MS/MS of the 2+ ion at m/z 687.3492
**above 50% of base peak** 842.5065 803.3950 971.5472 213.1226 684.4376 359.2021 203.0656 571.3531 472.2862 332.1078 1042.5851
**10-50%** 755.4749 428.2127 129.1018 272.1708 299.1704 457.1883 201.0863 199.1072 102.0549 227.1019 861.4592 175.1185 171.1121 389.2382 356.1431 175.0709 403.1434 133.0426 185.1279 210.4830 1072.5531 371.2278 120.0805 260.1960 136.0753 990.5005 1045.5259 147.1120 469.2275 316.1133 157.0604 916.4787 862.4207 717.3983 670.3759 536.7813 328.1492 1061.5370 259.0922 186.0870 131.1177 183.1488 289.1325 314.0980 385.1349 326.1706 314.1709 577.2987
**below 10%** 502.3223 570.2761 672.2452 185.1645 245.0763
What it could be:
- SDEAESALVLSPR 0.99
Elemental formula: C57H96N16O23; Theoretical neutral mass: 1372.6834 Da; Precursor error: +0.3 ppm; Intensity explained: 51%; Backbone bonds with an ion: 11 of 12; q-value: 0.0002; From protein: Myoferlin-like isoform X1 (LOC116291256, A0A6P8HCV5); Position in protein: 1123-1135; Observed mass: 1372.684 Da; Order not shown by the fragments: S1-D2
Labelled peaks: imm(E) = 102.05, a2 = 175.07, y1 = 175.12, int. AL = 185.13, int. EA = 201.09, b2 = 203.07, int. DE = 245.08, y2 = 272.17, b3-H2O = 314.10, int. DEA = 316.11, b3 = 332.11, y3 = 359.20, int. SALV = 371.23, b4-H2O = 385.13, b4 = 403.14, y4 = 472.29, y5 = 571.35, b7-H2O = 672.25, y6 = 684.44, y7 = 755.47, y8 = 842.51, y9 = 971.55, y10 = 1042.59

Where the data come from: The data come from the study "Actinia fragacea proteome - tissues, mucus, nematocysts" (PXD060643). Sampled organism(s): Actinia fragacea. Recorded for this sample: material: nematocysts; extract: SDT buffer protein extract, trypsin digest. Protease for the digest: trypsin. The data come from Q Exactive HF.